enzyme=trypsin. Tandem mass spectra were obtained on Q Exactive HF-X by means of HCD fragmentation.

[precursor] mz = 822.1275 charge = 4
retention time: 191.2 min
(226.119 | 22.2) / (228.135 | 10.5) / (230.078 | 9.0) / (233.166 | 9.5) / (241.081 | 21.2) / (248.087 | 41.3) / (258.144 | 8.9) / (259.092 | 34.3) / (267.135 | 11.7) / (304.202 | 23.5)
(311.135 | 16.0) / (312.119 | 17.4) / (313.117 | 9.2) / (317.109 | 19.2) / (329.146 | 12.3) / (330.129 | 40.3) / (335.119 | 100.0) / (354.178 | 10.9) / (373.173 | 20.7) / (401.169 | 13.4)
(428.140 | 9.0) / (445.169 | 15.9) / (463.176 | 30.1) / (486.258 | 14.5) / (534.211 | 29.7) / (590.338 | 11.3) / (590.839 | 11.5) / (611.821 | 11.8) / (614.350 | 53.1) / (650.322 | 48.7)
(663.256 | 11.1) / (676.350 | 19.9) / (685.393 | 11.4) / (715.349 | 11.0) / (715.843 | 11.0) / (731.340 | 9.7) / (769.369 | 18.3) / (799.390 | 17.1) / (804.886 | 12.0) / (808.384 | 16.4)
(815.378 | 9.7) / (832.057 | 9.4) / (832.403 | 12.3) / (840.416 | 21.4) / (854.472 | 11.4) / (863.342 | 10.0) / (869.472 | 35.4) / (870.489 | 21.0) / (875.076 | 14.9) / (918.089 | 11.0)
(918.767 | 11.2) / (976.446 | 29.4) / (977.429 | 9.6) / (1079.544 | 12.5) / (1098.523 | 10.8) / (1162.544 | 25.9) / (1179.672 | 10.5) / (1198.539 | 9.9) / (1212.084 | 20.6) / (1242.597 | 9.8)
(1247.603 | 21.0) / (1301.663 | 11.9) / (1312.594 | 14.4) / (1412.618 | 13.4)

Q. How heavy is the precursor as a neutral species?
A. 3284.481 Da = 4 × (m/z − 1.00728).

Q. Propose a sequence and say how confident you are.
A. KEDLKPSAPQQEGEAAKEEEEVAEEAQSGGD
Reliability: 0.99

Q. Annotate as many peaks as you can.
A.
248.087 → y3
335.119 → y4
463.176 → y5
534.211 → y6
663.256 → y7
863.342 → y9
258.144 → b2
373.173 → b3
486.258 → b4
614.350 → b5
869.472 → b8
611.821 → b11^2
676.350 → b12^2
769.369 → b14^2
804.886 → b15^2
840.416 → b16^2
1162.544 → b21^2
1212.084 → b22^2
808.384 → b22^3
1247.603 → b23^2
832.057 → b23^3
875.076 → b24^3
918.089 → b25^3
230.078 → y3-H2O
317.109 → y4-H2O
445.169 → y5-H2O
226.119 → PQ internal
241.081 → EE-H2O internal
259.092 → EE internal
311.135 → EAQ-H2O internal
312.119 → AEE-H2O internal
329.146 → EAQ internal
330.129 → AEE internal
354.178 → PQQ internal
401.169 → AEEA internal

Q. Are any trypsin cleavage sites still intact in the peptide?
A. The number of missed sites is 2: after K1 and K17.